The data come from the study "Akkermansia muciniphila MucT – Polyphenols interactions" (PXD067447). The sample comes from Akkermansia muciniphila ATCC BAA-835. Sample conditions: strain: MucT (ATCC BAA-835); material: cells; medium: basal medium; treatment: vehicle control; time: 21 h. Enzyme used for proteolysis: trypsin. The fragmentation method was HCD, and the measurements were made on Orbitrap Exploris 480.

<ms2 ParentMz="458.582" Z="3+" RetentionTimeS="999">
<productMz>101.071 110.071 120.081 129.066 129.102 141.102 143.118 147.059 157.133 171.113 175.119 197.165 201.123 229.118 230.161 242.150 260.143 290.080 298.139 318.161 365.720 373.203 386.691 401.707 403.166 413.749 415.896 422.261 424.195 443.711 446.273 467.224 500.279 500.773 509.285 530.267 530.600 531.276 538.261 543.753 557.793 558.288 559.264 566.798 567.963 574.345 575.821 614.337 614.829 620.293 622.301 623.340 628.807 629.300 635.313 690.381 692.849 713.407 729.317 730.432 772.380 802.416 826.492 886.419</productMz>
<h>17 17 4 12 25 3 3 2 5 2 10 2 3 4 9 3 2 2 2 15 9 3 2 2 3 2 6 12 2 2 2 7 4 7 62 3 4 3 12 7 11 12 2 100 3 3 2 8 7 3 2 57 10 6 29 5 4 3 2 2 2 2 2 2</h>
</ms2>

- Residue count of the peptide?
  Number of residues: 12.

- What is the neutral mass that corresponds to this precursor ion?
  First m/z − 1.00728, then × 3: 1372.724 Da.

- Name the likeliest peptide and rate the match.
  GALDC(pam)LGVDKRR 90%

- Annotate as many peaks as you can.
  101.071,a2
129.066,b2
143.118,int. LG-CO
171.113,int. LG
175.119,y1
201.123,int. LD-CO
229.118,int. LD
230.161,y3 2+
242.150,b3
290.080,int. DC(pam)
365.720,y6 2+
403.166,int. LDC(pam)
413.749,y7-NH3 2+
415.896,y10 3+
422.261,y7 2+
500.279,y8-H2O 2+
500.773,y8-NH3 2+
509.285,y8 2+
557.793,y9-H2O 2+
558.288,y9-NH3 2+
566.798,y9 2+
574.345,y4
614.337,y10-H2O 2+
614.829,y10-NH3 2+
623.340,y10 2+
713.407,y6-NH3
730.432,y6
826.492,y7-NH3